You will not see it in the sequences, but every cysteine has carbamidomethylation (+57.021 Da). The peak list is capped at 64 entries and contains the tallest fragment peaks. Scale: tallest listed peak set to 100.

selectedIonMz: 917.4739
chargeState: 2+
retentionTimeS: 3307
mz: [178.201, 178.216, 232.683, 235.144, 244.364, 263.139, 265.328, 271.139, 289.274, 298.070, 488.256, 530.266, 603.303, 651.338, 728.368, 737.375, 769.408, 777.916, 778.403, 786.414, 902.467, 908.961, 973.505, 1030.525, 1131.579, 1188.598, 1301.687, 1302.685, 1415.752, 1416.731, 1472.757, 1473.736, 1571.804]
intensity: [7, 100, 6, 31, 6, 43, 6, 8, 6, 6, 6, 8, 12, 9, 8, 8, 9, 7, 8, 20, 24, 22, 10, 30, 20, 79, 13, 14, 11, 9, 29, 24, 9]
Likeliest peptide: VYVGNLGTGAGK(gg)GELER (prob. 0.99)
Bond coverage: 9 of 16 | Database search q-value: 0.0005 | Species: Homo sapiens | Stretches of unproven order: V1-Y2, G4-N5, G11-K12, G13-R17
Fragment matches:
603.303  y5
902.467  y7
973.505  y8
1030.525  y9
1131.579  y10
1188.598  y11
1301.687  y12
651.338  y12 2+
1472.757  y14
1571.804  y15
786.414  y15 2+
263.139  b2
728.368  y14-NH3 2+
235.144  a2
908.961  precursor-NH3 2+
271.139  int VGN
1302.685  y12 M+1

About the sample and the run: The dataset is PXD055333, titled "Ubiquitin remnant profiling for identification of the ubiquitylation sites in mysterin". The material is from Homo sapiens. Recorded for this sample: strain: HEK293T; material: cells; genotype: mysterin wild type overexpression; extract: K-ε-GG ubiquitin remnant peptide enrichment. The protein sample was treated with trypsin for digestion. The measurements used Orbitrap Fusion Lumos as the mass spectrometer and HCD for fragmentation.